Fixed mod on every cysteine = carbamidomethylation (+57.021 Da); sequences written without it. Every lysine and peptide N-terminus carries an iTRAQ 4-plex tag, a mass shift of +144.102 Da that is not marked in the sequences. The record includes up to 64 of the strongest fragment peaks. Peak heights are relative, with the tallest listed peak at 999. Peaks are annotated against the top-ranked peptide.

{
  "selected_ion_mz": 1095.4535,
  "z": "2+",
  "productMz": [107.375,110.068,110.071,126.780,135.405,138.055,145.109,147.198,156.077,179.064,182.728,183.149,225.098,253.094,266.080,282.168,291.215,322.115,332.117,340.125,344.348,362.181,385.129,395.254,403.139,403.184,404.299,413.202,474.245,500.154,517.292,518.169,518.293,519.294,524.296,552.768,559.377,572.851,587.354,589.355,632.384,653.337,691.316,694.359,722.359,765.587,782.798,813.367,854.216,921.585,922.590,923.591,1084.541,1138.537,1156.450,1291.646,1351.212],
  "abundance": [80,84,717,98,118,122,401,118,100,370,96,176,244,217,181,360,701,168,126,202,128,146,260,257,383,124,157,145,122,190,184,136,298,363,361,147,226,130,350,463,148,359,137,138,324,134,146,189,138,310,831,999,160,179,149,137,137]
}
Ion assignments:
Imm-H 110.071
tag ion 145.109
y2 266.080
b1 282.168
int SDH-H2O 322.115
int SDH 340.125
y3-H2O 385.129
b2 395.254
y3 403.139
int LDSS 403.184
int PLDS 413.202
y4-H2O 500.154
y4 518.169
b3 524.296
b4 653.337
b5 813.367
b8 1138.537
Peptide: HLEECPLDSSLCSDHSC
Confidence: near certain, 99%
PTMs: only the fixed ones; Chemical formula: C84[13C]3H136N25[15N]O34S3; Error: -1.0 ppm; Stretches of unproven order: P6-D8, S9-S13, S16-C17

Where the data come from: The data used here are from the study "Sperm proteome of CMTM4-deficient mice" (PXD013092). The biological source of the sample is Mus musculus. Sample details: material: sperm; itraq mix: Cmtm4 knockout and wild type. Enzyme: trypsin. Acquisition instrument: Q Exactive.